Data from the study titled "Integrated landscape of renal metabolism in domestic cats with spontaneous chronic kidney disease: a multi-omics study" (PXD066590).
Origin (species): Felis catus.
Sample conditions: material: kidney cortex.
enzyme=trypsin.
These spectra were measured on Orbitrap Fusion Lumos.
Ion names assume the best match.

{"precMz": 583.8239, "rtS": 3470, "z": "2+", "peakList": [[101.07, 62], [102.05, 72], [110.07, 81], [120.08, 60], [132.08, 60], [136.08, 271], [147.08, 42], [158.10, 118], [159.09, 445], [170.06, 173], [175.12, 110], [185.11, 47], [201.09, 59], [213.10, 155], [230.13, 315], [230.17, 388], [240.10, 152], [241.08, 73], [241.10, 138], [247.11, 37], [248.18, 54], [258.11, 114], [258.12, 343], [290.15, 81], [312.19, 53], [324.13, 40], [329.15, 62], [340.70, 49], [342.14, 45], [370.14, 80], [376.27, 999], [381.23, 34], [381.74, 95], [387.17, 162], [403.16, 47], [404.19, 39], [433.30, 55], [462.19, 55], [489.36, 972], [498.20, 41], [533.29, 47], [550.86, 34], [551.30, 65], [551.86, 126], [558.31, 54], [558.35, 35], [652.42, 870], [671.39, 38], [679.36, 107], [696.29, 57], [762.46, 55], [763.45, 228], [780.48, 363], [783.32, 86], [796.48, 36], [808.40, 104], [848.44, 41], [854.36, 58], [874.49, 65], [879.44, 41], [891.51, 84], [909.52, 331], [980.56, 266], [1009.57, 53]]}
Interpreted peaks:
* 376.27 = y1 +K(tmt)
* 489.36 = y2 +L
* 652.42 = y3 +Y
* 780.48 = y4 +Q
* 909.52 = y5 +E
* 980.56 = y6 +A
* 258.12 = b2 +WA
* 387.17 = b3 +E
* 762.46 = y4-H2O
* 763.45 = y4-NH3
* 891.51 = y5-H2O
* 498.20 = b4-NH3
* 230.13 = a2
* 201.09 = int(AE)
* 240.10 = int(EQ-H2O)
* 258.11 = int(EQ)
* 329.15 = int(AEQ)
* 101.07 = Q immonium
* 102.05 = E immonium
* 136.08 = Y immonium
* 159.09 = W immonium
* 230.17 = intact tag
Peptide: WAEQYLK(tmt), probability 99%
Mods: a TMT 6/10/11-plex tag on K7
Calculated monoisotopic mass: 1165.6334 Da
Precursor error: -0.2 ppm
Cleavages seen: 6 of 6
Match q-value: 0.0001
Measured neutral mass: 1165.633 Da
Residues the ladder does not order: none